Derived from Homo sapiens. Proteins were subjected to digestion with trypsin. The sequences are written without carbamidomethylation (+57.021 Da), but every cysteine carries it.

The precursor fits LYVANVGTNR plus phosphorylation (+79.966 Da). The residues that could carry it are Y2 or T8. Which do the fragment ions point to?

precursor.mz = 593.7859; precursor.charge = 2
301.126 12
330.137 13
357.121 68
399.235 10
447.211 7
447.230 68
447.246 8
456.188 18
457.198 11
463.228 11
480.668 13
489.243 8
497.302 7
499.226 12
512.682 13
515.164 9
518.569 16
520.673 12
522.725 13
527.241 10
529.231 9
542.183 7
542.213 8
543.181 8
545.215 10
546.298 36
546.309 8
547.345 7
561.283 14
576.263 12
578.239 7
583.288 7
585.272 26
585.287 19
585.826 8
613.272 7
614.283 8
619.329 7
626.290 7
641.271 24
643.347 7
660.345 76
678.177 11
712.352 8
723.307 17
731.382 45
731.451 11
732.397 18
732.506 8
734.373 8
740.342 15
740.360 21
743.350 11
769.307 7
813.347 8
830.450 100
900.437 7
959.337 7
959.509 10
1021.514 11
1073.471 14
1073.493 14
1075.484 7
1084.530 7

There is a fit between y_4 at 447.230, y_6 at 660.345 and y_8 at 830.450 and Y2, and none between y_4 at 447.230, y_6 at 660.345 and y_8 at 830.450 and T8. The peptide is LY[Phospho]VANVGTNR, with the modification on Y2.

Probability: 99%
What each peak is:
| m/z | ion |
|---|---|
| 357.121 | b_2 |
| 447.230 | y_4 |
| 456.188 | b_3 |
| 546.298 | y_5 |
| 585.272 | precursor-NH3^2 |
| 613.272 | a_5 |
| 641.271 | b_5 |
| 660.345 | y_6 |
| 723.307 | b_6-NH3 |
| 731.382 | y_7 |
| 740.342 | b_6 |
| 830.450 | y_8 |
| 1073.471 | y_9 |